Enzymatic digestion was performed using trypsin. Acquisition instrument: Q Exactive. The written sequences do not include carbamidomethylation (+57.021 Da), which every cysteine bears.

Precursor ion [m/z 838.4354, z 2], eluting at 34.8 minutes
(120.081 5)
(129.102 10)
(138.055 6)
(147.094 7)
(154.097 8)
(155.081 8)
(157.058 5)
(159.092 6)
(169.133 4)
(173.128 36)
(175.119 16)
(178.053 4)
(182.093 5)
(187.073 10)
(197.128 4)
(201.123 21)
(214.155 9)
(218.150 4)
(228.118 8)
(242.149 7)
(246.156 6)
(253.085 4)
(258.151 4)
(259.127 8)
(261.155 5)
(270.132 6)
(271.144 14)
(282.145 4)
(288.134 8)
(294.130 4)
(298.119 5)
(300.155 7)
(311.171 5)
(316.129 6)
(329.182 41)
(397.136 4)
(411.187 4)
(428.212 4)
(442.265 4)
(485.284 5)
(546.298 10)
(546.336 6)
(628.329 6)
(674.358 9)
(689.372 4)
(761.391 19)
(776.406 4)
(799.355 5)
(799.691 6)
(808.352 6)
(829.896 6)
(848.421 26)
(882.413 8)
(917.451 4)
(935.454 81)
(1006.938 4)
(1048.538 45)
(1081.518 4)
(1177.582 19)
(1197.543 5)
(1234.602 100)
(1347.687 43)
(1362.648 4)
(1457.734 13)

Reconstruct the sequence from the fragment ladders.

The precursor ion at m/z 838.4354 carries charge 2+, so its neutral mass is 1674.856 Da.

y series | from C-terminus | start H2O + H+ (19.018):
y1 175.119: +156.101 = R
y2 246.156: +71.037 = A
y 546.298: +300.142 = perhaps H + Y, or N + W (order unknown)
y 674.358: +128.060 = Q
y 761.391: +87.033 = S
y 848.421: +87.030 = S
y 935.454: +87.033 = S
y 1048.538: +113.084 = L/I
y 1177.582: +129.044 = E
y 1234.602: +57.020 = G
y 1347.687: +113.085 = L/I
Mass difference, last y ion to MH+: 328.18 = an unassigned stretch

The b series is read from the N-terminus and starts from a proton (1.007):
b2 201.123: +200.116 = perhaps L/I + S, or T + V (order unknown)
b3 329.182: +128.059 = Q
b4 442.265: +113.083 = L/I
b 628.329: +186.064 = perhaps W, or A + D, or E + G (order unknown)

So far the sequence reads (200.116 Da)QLGELSSSQ(300.142 Da)AR, with masses in place of the unread parts. Read L as L or I.

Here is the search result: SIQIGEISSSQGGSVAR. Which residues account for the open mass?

Gap 200.116 -> SI (200.116)
Gap 300.142 -> GGSV (300.143)
The peptide's calculated mass is 1674.854 Da.

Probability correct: 99%
Ions assigned: a2 173.13; y1 175.12; int(GE) 187.07; b2 201.12; int(IQ-CO) 214.16; int(IQ) 242.15; y2 246.16; int(IGE-H2O) 282.15; int(IGE) 300.16; b3-H2O 311.17; b3 329.18; int(QIGE) 428.21; b4 442.27; y6 546.30; b6 628.33; y7 674.36; y8 761.39; y9 848.42; y10-H2O 917.45; y10 935.45; y11 1048.54; y12 1177.58; y13 1234.60; y14 1347.69; y15-H2O 1457.73